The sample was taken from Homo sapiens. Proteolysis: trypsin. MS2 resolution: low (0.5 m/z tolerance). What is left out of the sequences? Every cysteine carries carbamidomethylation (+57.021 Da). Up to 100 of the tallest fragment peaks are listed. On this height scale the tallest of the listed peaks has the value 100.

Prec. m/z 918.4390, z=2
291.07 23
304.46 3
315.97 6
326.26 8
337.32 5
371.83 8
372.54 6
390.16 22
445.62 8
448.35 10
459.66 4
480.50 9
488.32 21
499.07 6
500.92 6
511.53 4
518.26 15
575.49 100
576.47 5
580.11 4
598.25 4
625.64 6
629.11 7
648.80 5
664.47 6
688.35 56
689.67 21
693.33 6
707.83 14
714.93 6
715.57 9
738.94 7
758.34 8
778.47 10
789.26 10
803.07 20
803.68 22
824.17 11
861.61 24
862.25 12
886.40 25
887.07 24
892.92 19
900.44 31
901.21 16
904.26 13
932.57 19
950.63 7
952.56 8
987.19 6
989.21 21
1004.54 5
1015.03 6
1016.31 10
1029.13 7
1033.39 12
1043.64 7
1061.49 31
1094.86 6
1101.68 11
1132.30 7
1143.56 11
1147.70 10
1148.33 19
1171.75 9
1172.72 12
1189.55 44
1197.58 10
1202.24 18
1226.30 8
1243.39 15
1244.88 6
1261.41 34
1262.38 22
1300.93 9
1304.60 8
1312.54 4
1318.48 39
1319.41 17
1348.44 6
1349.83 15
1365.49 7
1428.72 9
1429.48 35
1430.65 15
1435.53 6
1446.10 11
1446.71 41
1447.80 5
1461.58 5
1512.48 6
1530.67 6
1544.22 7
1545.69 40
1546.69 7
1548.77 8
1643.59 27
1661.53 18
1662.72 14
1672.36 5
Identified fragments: 291.07 -> b2; 390.16 -> b3; 488.32 -> y4; 518.26 -> b4; 575.49 -> y5; 576.47 -> y5 isotope; 629.11 -> b5-H2O; 688.35 -> y6; 758.34 -> b6-NH3; 886.40 -> b7-H2O; 904.26 -> b7; 932.57 -> y8; 1016.31 -> b8-NH3; 1033.39 -> b8; 1043.64 -> y9-H2O; 1061.49 -> y9; 1148.33 -> b9; 1189.55 -> y10; 1243.39 -> b10-H2O; 1261.41 -> b10; 1262.38 -> b10 isotope; 1318.48 -> y11; 1319.41 -> y11 isotope; 1348.44 -> b11; 1428.72 -> y12-H2O; 1435.53 -> b12; 1446.71 -> y12; 1447.80 -> y12 isotope; 1530.67 -> b13-H2O; 1545.69 -> y13; 1546.69 -> y13 isotope; 1548.77 -> b13; 1643.59 -> b14-H2O; 1661.53 -> b14; 1662.72 -> b14 isotope
Call: M(ox)E(me)VQEQEEDISSLIR (0.90)
Modifications: oxidation on M1 and methylation on E2
Molecular formula: C75H126N20O31S
Calculated mass: 1834.8619 Da
Precursor error: +0.9 ppm
Intensity explained: 53%